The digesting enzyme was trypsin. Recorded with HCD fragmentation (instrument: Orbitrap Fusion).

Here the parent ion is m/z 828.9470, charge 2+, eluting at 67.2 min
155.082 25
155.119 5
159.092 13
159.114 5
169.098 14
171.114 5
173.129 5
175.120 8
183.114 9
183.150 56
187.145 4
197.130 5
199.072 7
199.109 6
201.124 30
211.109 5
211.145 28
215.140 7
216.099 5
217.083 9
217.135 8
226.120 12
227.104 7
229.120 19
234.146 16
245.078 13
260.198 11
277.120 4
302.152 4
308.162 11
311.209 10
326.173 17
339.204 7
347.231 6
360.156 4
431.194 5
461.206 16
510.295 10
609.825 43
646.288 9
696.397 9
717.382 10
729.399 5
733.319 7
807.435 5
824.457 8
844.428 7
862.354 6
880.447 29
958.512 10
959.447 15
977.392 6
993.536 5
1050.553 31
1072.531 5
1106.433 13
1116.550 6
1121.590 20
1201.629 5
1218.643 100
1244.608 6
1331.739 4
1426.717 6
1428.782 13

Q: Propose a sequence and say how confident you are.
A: EVPLPAGIYNLDDLK (almost certain, 99%)

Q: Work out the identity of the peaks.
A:
- int. PA, 169.098
- int. GI, 171.114
- int. PL-28, 183.150
- int. VP, 197.130
- a2, 201.124
- b2-18, 211.109
- int. PL, 211.145
- int. PAG, 226.120
- b2, 229.120
- y2, 260.198
- b3-18, 308.162
- b3, 326.173
- int. LPAG, 339.204
- y11(2+), 609.825
- y6, 717.382
- y7, 880.447
- y8, 993.536
- y9, 1050.553
- y10, 1121.590
- y11, 1218.643
- y12, 1331.739
- y13, 1428.782

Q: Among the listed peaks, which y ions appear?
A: y2, y6, y7, y8, y9, y10, y11, y12 and y13.

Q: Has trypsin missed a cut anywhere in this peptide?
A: There are none.

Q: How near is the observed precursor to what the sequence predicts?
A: The m/z calculates to 828.9458, so the error is +1.5 ppm.

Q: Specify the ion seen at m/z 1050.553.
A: That peak, m/z 1050.553, is y9: the last 9 residues (GIYNLDDLK), charge 1+.